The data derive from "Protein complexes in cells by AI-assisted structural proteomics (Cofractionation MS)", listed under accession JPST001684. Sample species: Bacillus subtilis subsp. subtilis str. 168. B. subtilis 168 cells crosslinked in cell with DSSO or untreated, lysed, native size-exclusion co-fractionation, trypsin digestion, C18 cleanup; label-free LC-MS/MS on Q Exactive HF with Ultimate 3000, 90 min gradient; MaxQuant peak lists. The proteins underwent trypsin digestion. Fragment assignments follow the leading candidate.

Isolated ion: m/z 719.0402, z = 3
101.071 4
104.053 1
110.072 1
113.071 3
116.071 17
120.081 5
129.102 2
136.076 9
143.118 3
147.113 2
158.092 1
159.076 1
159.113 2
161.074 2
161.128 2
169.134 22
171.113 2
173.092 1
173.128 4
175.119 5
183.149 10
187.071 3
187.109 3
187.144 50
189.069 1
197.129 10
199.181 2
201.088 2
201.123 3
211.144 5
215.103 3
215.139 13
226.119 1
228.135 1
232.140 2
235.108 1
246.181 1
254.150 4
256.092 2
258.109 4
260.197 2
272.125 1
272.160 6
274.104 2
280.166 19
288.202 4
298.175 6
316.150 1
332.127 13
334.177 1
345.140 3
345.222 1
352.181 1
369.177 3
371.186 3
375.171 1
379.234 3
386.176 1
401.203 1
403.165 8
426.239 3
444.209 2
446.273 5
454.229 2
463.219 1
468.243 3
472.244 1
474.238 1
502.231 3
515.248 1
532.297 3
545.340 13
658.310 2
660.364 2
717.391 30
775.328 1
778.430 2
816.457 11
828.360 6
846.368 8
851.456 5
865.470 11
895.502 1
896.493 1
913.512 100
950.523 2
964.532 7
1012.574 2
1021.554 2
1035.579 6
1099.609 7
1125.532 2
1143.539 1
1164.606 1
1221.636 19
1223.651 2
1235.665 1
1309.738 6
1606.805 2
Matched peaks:
104.05: Imm-M
143.12: int(AV-CO)
158.09: y1-NH3
159.08: int(TG)
159.11: int(SV-CO)
161.07: a2
169.13: int(VP-CO)
171.11: int(AV)
173.13: int(IS-CO)
175.12: y1
183.15: int(PI-CO)
187.11: int(SV)
187.14: int(TL-CO)
189.07: b2
197.13: int(VP)
201.12: int(IS)
211.14: int(PI)
215.10: int(E[Methyl]A)
215.14: int(TL)
226.12: int(GAP)
232.14: y2
254.15: int(PVG)
256.09: int(DTG-H2O)
272.13: int(VGD)
272.16: int(TLG)
274.10: int(DTG)
280.17: int(PIS-H2O)
298.18: int(PIS)
316.15: int(VDT)
332.13: b3
345.14: int(DTGA)
345.22: y3
369.18: int(PVGD)
375.17: a4
403.17: b4
446.27: y4
468.24: int(PVGDV)
474.24: a5
502.23: b5
545.34: y5
660.36: y6
717.39: y7
775.33: b8
816.46: y8
828.36: b9-H2O
846.37: b9
895.50: y9-H2O
896.49: y9-NH3
913.51: y9
1012.57: y10
1099.61: y11
1125.53: b12-H2O
1143.54: b12
1309.74: y13
Candidate sequences: {"GME[Methyl]AVDTGAPISVPVGDVTLGR": "90%"}
Modifications: methylation on E3
Precursor mass error: -0.1 ppm
Protein: ATP synthase subunit beta (atpD, P37809)
Measured neutral mass: 2154.099 Da
Order not shown by the fragments: G1-M2, D6-G8, P10-I11